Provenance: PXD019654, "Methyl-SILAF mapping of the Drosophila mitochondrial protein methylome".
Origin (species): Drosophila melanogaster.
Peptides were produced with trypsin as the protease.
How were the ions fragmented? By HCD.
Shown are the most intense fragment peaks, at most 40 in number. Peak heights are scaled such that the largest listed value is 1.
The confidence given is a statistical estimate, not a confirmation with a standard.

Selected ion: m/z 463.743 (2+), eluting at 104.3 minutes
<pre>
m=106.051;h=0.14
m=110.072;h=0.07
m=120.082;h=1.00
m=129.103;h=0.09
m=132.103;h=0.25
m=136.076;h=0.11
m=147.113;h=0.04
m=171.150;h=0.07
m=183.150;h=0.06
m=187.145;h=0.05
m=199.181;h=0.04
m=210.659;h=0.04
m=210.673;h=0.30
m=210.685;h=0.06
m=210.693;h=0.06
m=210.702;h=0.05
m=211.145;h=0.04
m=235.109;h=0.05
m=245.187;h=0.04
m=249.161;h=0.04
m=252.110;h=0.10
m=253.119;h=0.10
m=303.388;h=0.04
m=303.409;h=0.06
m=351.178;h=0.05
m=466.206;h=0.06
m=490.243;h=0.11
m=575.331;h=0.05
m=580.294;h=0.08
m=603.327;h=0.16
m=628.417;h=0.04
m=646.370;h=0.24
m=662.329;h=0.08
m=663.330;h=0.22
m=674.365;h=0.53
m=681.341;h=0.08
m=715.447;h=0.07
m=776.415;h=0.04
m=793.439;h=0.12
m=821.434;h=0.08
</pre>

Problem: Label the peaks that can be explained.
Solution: 106.051 (y1) | 253.119 (y2) | 490.243 (b4) | 603.327 (b5) | 674.365 (b6) | 821.434 (b7) | 235.109 (y2-H2O) | 575.331 (a5) | 646.370 (a6) | 793.439 (a7) | 120.082 (F immonium)

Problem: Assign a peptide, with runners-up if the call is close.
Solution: GRFELAFS [0.95]

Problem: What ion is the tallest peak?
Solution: m/z 120.082 is F immonium: the immonium ion of phenylalanine.

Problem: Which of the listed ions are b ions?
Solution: b4, b5, b6 and b7.

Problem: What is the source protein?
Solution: SD19278p (Tim23, Q8MRW1), residues 67 to 74.